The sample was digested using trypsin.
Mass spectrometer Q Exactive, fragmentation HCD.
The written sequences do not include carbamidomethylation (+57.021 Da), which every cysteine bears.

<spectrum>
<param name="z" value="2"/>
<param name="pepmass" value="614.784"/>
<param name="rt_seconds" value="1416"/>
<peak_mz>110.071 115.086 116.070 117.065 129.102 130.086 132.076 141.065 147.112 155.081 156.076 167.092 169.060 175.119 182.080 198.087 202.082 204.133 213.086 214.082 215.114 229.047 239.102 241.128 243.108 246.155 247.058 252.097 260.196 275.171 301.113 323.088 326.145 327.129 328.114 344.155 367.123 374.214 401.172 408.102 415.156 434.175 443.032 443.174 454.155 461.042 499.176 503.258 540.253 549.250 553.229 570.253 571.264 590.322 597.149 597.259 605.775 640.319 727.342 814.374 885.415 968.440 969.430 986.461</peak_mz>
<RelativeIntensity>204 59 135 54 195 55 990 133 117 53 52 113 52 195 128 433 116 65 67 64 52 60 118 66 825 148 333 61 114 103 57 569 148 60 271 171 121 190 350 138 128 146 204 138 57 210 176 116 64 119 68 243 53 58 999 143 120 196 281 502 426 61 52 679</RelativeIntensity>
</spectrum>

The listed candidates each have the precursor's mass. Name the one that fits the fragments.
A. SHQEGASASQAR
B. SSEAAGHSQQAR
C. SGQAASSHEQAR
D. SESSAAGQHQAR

C.

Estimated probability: 0.99
Interpreted peaks: 175.119 = y1+, 246.155 = y2+, 374.214 = y3+, 503.258 = y4+, 640.319 = y5+, 727.342 = y6+, 814.374 = y7+, 885.415 = y8+, 571.264 = y11++, 344.155 = b4+, 326.145 = b4-H2O+, 327.129 = b4-NH3+, 117.065 = a2+, 605.775 = precursor-H2O++, 110.071 = imm(H)